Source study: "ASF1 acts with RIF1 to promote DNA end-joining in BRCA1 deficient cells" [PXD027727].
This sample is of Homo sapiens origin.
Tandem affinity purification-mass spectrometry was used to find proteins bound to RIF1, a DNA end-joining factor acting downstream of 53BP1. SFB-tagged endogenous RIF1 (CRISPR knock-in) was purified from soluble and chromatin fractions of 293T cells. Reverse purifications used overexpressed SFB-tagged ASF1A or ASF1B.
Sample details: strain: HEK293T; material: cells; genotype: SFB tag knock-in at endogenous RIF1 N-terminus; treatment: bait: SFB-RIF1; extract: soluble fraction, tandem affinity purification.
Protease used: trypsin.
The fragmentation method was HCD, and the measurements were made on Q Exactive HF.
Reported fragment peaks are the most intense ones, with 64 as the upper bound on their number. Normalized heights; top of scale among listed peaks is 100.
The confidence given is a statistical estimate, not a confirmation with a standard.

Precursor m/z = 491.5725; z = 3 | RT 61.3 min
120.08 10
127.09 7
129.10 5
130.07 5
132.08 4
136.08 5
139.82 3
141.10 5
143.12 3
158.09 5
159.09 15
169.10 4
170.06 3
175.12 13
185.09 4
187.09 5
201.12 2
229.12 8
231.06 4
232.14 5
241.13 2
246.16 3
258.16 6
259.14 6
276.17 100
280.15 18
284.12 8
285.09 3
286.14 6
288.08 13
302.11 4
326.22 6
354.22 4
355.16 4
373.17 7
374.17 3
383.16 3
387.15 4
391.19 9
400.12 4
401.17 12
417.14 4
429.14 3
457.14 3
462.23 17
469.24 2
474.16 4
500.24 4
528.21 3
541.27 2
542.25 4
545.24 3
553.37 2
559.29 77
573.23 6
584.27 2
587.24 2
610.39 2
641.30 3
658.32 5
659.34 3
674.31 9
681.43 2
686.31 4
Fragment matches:
175.12 → y1 +R
276.17 → y2 +T
391.19 → y3 +D
462.23 → y4 +A
559.29 → y5 +P
280.15 → y5 2+
674.31 → y6 +D
573.23 → b5
686.31 → b6 +I
158.09 → y1-NH3
259.14 → y2-NH3
374.17 → y3-NH3
541.27 → y5-H2O
258.16 → a2
545.24 → a5
658.32 → a6
141.10 → PA-CO internal
169.10 → PA internal
201.12 → ID-CO internal
229.12 → ID internal
231.06 → DD internal
284.12 → DPA internal
286.14 → DGI internal
288.08 → DDG internal
302.11 → WD internal
401.17 → DDGI internal
417.14 → WDD internal
474.16 → WDDG internal
159.09 → imm. W
Putative IDs:
#1 VWDDGIIDPADTR (99%)
Molecular formula: C64H97N17O23; Mass error: +0.9 ppm; Source protein: Methylcrotonoyl-CoA carboxylase beta chain, mitochondrial (MCCC2, Q9HCC0); Protein positions: 526-538; Taxon: Homo sapiens; Neutral mass: 1471.696 Da